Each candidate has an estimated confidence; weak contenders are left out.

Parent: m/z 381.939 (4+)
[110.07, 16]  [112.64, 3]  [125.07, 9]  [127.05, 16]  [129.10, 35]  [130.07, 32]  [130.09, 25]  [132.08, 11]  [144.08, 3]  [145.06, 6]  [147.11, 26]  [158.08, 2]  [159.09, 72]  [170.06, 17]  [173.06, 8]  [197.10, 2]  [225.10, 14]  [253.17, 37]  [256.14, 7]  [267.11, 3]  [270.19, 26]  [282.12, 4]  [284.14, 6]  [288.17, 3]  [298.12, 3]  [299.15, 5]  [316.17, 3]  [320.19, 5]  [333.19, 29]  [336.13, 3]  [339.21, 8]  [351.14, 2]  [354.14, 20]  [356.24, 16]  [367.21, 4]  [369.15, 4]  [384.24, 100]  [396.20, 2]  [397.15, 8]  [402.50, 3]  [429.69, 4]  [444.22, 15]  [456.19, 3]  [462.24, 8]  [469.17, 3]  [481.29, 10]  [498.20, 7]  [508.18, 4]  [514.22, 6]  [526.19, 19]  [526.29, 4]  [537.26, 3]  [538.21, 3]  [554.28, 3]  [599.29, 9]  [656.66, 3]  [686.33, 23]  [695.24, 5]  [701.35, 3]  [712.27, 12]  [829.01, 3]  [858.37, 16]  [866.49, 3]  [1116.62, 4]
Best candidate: LRNPWGDSHEWK
Certainty: confident
Elemental formula: C69H97N21O19 | Calculated monoisotopic mass: 1523.7270 Da | Intensity explained: 73% | Measured neutral mass: 1523.727 Da
Peak identities:
[110.07, 16][imm H]  [112.64, 3][?]  [125.07, 9][?]  [127.05, 16][?]  [129.10, 35][y1-H2O]  [130.07, 32][?]  [130.09, 25][y1-NH3]  [132.08, 11][?]  [144.08, 3][?]  [145.06, 6][internal GD-CO]  [147.11, 26][y1]  [158.08, 2][?]  [159.09, 72][imm W]  [170.06, 17][?]  [173.06, 8][internal GD]  [197.10, 2][internal SH-CO]  [225.10, 14][internal SH]  [253.17, 37][b2-NH3]  [256.14, 7][internal PW-CO]  [267.11, 3][internal HE]  [270.19, 26][b2]  [282.12, 4][?]  [284.14, 6][internal PW]  [288.17, 3][?]  [298.12, 3][?]  [299.15, 5][?]  [316.17, 3][y2-NH3]  [320.19, 5][?]  [333.19, 29][y2]  [336.13, 3][internal SHE-H2O]  [339.21, 8][?]  [351.14, 2][?]  [354.14, 20][internal SHE]  [356.24, 16][a3]  [367.21, 4][b3-NH3]  [369.15, 4][?]  [384.24, 100][b3]  [396.20, 2][?]  [397.15, 8][internal GDSH]  [402.50, 3][?]  [429.69, 4][y7++]  [444.22, 15][y3-H2O]  [456.19, 3][internal PWGD]  [462.24, 8][y3]  [469.17, 3][internal DSHE]  [481.29, 10][b4]  [498.20, 7][?]  [508.18, 4][?]  [514.22, 6][y8-NH3++]  [526.19, 19][?]  [526.29, 4][?]  [537.26, 3][?]  [538.21, 3][?]  [554.28, 3][internal RNPW]  [599.29, 9][y4]  [656.66, 3][?]  [686.33, 23][y5]  [695.24, 5][?]  [701.35, 3][?]  [712.27, 12][?]  [829.01, 3][?]  [858.37, 16][y7]  [866.49, 3][?]  [1116.62, 4][?]

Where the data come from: In terms of species, the sample is from Schistosoma mansoni. Experimental condition: material: esophageal fragment; time: adult, 45 days after mouse infection. Protease: trypsin.